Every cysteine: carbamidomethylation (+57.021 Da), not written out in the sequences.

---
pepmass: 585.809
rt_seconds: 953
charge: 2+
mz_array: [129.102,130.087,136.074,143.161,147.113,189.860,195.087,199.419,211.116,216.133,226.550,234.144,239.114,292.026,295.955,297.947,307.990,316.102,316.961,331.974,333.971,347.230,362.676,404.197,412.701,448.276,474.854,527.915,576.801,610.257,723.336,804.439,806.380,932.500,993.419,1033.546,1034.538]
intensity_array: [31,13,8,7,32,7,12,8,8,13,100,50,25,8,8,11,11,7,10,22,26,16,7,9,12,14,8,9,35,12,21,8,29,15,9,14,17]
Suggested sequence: HTQENITLSK 99%
Elemental formula: C49H83N15O18
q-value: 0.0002
Source protein: Riboflavin synthase (FOMPIDRAFT_1025294, S8FDY5)
Protein positions: 175-184
Measured neutral mass: 1169.603 Da
Residues the ladder does not order: E4-N5
Annotated peaks:
* 147.11 = y1
* 234.14 = y2
* 347.23 = y3
* 448.28 = y4
* 804.44 = y7
* 932.50 = y8
* 1033.55 = y9
* 239.11 = b2
* 610.26 = b5
* 723.34 = b6
* 412.70 = b7++
* 129.10 = y1-H2O
* 130.09 = y1-NH3
* 216.13 = y2-H2O
* 806.38 = b7-H2O
* 211.12 = a2
* 576.80 = precursor-H2O++

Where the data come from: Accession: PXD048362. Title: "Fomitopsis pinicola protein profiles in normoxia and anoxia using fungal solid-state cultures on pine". Organism(s): Fomitopsis pinicola. Protease used: trypsin. For these measurements the instrument was Orbitrap Exploris 480.